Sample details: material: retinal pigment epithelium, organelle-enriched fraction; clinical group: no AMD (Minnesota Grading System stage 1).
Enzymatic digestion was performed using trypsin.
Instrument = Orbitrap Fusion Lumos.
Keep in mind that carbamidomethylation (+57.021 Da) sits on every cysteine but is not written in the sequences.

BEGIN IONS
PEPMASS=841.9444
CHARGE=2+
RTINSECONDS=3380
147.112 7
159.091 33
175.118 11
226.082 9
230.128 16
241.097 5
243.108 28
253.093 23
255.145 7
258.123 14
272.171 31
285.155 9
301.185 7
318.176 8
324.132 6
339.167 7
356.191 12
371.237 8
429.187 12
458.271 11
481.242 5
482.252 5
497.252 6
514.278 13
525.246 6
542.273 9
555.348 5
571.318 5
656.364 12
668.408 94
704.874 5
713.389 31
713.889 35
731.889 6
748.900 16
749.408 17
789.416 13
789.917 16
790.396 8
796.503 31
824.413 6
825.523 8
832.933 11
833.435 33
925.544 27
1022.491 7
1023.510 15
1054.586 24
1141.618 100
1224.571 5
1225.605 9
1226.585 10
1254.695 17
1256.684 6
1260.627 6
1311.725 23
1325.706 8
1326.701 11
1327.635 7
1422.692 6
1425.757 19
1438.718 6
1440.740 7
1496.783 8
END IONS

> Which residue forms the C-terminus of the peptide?
R = arginine.

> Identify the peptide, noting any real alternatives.
WANGLSEEKPLSVPR (confidence 0.99)

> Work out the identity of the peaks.
159.091: Imm-W; 175.118: y1; 230.128: a2; 243.108: int ANG; 255.145: y2-NH3; 258.123: b2; 272.171: y2; 285.155: int NGL; 356.191: int ANGL; 371.237: y3; 429.187: b4; 458.271: y4; 514.278: a5; 525.246: b5-NH3; 542.273: b5; 571.318: y10++; 656.364: y12++; 668.408: y6; 704.874: y13-NH3++; 713.389: y13++; 713.889: y13++ isotope; 748.900: y14++; 749.408: y14++ isotope; 796.503: y7; 832.933: parent-H2O++; 833.435: parent-NH3++; 925.544: y8; 1054.586: y9; 1141.618: y10; 1225.605: b11; 1254.695: y11; 1311.725: y12; 1425.757: y13

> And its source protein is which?
Transmembrane protein 161A (TMEM161A, Q9NX61), residues 64 to 78.

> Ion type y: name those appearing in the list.
y1, y2, y3, y4, y6, y7, y8, y9, y10, y11, y12, y13 and y14.

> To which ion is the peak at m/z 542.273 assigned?
m/z 542.273 is labelled b5, which refers to the first 5 residues (WANGL), charge 1+.

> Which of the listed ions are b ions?
b2, b4, b5 and b11.